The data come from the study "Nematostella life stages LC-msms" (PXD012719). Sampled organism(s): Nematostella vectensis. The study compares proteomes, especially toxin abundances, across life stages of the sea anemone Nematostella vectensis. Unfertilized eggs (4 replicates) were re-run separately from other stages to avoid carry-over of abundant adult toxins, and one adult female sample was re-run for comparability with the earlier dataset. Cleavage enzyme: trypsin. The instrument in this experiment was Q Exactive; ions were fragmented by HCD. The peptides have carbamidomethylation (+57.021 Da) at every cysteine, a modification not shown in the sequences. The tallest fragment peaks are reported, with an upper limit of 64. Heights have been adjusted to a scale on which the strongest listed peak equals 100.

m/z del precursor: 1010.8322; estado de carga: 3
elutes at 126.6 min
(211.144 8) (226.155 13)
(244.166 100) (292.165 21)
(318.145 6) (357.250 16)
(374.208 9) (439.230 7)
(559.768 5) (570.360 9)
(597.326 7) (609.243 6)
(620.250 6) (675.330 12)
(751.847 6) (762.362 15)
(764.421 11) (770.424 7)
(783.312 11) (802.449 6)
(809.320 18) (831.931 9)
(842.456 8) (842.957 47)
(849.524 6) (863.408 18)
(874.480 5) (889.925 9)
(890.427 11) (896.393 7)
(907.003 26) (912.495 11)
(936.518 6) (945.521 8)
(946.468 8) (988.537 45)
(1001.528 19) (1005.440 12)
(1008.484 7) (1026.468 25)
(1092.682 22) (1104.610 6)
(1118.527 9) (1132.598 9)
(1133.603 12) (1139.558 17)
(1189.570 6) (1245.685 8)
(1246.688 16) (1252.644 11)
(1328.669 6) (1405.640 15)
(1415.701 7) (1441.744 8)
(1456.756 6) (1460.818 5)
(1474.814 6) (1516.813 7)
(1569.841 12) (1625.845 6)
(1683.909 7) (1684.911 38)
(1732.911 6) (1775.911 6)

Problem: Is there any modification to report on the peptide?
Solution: The answer is no.

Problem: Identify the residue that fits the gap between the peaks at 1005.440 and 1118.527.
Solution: Difference 113.087, in line with leucine or isoleucine (L/I) (residue mass 113.084).

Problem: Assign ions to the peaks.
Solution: 244.17 = y2+ +PK, 675.33 = y7+, 762.36 = y8+ +S, 863.41 = y9+ +T, 1026.47 = y10+ +Y, 1139.56 = y11+ +L, 1252.64 = y12+ +I, 1415.70 = y13+ +Y, 1625.85 = y15+ +PL, 809.32 = b7+, 1005.44 = b9+ +PV, 1118.53 = b10+ +L, 559.77 = b10++, 1189.57 = b11+ +A, 1405.64 = b13+ +TD, 751.85 = b14++ +P, 889.93 = b16++ +LY, 946.47 = b17++ +I, 226.16 = y2-H2O+, 374.21 = int(PLY), 597.33 = int(PVLATD), 609.24 = int(PHDCV), 890.43 = b16++ isotope

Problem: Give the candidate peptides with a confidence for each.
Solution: AEPHDCVPVLATDPLYILYTSGTTGDPK, probability 0.99